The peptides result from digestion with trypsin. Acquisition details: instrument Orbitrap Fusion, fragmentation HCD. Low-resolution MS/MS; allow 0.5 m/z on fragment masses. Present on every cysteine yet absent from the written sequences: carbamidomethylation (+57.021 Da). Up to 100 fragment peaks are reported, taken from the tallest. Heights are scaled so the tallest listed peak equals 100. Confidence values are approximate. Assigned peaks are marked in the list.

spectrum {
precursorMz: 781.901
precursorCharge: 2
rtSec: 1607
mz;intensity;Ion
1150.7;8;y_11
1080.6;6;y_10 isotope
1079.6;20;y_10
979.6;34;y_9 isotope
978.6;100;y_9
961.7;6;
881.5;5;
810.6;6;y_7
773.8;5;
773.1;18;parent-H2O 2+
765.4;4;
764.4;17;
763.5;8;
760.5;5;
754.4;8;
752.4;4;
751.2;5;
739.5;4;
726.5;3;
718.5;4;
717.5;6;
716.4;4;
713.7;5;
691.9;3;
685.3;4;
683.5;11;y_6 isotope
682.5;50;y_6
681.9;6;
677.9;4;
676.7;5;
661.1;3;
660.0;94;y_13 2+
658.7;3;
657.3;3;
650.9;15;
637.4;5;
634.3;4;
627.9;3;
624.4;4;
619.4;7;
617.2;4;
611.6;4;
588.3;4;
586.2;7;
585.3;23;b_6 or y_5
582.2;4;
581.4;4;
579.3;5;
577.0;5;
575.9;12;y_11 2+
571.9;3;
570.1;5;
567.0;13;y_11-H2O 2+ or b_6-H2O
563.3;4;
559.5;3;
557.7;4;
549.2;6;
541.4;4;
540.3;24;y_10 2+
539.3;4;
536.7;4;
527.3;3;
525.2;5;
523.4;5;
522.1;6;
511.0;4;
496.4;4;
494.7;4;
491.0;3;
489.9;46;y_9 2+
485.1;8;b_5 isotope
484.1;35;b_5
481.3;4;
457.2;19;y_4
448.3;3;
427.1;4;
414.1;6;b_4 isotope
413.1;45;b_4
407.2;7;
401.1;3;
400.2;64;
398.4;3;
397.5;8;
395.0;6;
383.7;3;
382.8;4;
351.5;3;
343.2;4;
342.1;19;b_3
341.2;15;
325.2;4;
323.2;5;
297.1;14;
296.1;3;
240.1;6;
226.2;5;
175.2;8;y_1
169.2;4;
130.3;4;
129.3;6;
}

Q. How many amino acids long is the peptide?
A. 15 amino acid residues.

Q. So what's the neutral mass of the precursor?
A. 1561.787 Da = 2 × (m/z − 1.00728).

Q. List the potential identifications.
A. [+27.9949]-TDPAATPAQPKPNAR [fairly high]

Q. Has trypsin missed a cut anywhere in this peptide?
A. Missed cleavages: none.